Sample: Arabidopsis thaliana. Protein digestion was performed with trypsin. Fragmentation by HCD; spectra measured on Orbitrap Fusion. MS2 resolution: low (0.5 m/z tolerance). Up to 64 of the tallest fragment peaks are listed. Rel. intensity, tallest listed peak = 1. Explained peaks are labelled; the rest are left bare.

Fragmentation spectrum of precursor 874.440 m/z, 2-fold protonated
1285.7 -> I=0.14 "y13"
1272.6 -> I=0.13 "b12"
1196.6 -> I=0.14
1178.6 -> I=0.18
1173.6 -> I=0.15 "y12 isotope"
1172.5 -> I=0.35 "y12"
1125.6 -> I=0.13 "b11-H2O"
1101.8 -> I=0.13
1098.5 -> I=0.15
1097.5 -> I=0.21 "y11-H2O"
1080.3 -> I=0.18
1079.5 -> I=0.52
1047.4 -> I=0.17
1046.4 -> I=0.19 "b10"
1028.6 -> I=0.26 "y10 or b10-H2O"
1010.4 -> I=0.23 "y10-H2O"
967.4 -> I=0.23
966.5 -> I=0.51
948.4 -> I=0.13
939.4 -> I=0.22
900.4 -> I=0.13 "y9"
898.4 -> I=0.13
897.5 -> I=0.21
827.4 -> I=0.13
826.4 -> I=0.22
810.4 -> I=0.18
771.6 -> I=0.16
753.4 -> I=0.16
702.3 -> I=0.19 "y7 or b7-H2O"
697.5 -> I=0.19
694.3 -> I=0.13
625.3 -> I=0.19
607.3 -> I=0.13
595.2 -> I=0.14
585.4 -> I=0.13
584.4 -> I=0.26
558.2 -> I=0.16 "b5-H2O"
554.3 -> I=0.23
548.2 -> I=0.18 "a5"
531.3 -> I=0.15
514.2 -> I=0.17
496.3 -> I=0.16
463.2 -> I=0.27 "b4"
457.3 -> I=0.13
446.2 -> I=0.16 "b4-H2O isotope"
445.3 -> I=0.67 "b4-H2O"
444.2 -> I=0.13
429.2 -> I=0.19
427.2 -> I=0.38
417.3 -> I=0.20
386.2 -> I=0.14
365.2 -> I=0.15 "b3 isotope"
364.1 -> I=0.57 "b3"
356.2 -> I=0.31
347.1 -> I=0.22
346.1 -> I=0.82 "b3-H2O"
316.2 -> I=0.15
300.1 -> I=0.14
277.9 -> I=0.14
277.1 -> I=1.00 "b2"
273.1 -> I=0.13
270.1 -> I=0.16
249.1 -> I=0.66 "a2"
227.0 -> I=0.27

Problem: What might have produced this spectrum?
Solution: FESVLGSKPTPEEASVA (99%)

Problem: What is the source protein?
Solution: Protein MET1, chloroplastic (MET1, Q94BS2), residues 240 to 256 (other genes whose proteins hold it: 1).